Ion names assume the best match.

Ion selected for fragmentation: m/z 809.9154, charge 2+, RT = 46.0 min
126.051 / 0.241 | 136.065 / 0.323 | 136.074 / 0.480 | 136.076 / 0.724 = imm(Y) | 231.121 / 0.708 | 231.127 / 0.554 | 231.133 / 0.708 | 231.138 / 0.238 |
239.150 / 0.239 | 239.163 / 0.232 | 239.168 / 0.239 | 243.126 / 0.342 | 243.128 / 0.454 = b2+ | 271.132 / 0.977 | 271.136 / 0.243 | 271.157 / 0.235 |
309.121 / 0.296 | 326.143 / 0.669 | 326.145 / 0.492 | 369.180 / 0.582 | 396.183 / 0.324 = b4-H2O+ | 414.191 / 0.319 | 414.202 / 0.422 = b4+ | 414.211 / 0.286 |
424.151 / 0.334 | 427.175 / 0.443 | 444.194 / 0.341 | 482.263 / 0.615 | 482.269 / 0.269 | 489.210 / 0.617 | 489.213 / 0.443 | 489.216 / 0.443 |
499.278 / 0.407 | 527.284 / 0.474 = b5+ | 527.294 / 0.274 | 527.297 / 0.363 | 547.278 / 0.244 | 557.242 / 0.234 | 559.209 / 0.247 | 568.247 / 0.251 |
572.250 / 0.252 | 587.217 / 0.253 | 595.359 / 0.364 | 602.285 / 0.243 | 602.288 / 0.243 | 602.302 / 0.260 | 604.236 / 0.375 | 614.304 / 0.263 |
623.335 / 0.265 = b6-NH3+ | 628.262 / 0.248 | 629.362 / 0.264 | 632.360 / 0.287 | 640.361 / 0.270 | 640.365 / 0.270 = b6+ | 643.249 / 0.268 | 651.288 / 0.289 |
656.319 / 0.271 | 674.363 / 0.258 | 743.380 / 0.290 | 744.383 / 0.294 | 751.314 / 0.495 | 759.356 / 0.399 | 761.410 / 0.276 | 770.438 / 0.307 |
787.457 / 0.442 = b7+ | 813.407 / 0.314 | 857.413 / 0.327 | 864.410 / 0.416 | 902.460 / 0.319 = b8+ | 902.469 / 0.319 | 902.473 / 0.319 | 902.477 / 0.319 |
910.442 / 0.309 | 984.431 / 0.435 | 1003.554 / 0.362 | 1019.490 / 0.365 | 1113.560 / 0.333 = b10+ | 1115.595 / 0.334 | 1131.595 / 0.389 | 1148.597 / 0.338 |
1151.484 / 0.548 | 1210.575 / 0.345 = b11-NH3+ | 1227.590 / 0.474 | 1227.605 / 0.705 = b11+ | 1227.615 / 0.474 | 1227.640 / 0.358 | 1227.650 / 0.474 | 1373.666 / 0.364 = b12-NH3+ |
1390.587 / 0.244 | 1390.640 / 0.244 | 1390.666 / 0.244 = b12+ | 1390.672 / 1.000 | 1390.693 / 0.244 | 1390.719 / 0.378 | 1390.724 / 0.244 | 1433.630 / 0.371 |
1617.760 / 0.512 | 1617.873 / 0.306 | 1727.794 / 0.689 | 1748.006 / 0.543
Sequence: IEGNLIFDPNNYLP (confidence 95%)
Formula: C75H111N17O23 | Theoretical neutral mass: 1617.8039 Da | Precursor mass error: +7.6 ppm | Bonds covered: 9 of 13 | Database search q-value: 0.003

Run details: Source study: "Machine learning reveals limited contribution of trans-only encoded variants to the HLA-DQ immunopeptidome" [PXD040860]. Derived from Homo sapiens. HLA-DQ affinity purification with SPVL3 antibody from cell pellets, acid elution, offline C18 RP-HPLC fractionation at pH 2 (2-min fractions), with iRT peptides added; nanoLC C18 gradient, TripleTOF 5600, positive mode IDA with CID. Recorded for this sample: run type: fraction series; strain: IHW09023; material: HLA-homozygous B lymphoblastoid cells; medium: RPMI with 15% fetal bovine serum and sodium pyruvate; extract: HLA-DQ-bound peptides (SPVL3 antibody affinity eluate); fraction: RP-HPLC fraction 27. Digestion: none; peptides measured without protease treatment. Acquired on TripleTOF 5600.